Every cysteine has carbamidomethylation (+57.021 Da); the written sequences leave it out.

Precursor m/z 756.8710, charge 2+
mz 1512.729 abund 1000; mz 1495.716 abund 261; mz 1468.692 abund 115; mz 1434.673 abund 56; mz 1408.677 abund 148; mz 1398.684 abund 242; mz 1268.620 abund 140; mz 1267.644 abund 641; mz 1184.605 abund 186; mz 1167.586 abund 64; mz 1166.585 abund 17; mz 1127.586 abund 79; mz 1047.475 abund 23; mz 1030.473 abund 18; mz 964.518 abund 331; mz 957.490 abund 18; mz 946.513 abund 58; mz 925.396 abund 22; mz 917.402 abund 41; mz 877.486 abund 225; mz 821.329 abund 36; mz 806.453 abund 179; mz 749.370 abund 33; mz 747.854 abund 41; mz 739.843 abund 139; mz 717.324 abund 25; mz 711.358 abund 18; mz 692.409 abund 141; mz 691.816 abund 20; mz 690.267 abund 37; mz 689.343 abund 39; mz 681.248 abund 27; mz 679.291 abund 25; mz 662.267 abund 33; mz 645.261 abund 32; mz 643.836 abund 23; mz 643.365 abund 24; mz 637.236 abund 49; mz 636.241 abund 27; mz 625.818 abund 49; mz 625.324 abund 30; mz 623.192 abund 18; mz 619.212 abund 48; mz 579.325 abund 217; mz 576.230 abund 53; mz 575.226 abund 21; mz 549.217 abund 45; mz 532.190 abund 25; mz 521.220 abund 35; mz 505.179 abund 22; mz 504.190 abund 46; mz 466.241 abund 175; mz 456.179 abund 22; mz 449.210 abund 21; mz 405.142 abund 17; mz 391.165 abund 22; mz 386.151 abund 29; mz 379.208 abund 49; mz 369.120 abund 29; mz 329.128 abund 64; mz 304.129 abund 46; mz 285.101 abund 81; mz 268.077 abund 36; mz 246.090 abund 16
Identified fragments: 379.208 -> y3 +GFR, 466.241 -> y4 +S, 579.325 -> y5 +I, 692.409 -> y6 +L, 806.453 -> y7 +N, 877.486 -> y8 +A, 964.518 -> y9 +S, 1127.586 -> y10 +Y, 1184.605 -> y11 +G, 1267.644 -> y12 +T[-18.0106], 1398.684 -> y13 +M, 246.090 -> b2 +NM, 329.128 -> b3 +T[-18.0106], 386.151 -> b4 +G, 549.217 -> b5 +Y, 636.241 -> b6 +S, 821.329 -> b8 +AN, 449.210 -> y4-NH3, 946.513 -> y9-H2O, 1166.585 -> y11-H2O, 1167.586 -> y11-NH3, 625.324 -> y12-H2O++, 625.818 -> y12-NH3++, 369.120 -> b4-NH3, 532.190 -> b5-NH3, 619.212 -> b6-NH3, 1030.473 -> b10-NH3, 521.220 -> a5, 747.854 -> precursor-H2O++, 1512.729 -> precursor, 304.129 -> int T[-18.0106]GY
Peptide candidates: {"NMT[-18.0106]GYSANLISGFR": "90%"}
Calculated mass: 1511.7191 Da
Matched intensity: 71%
Backbone bonds with an ion: 11 of 13

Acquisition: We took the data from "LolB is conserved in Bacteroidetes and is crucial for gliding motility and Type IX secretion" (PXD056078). This one is from Flavobacterium johnsoniae. The proteins underwent trypsin digestion. Instrument of acquisition: timsTOF Pro.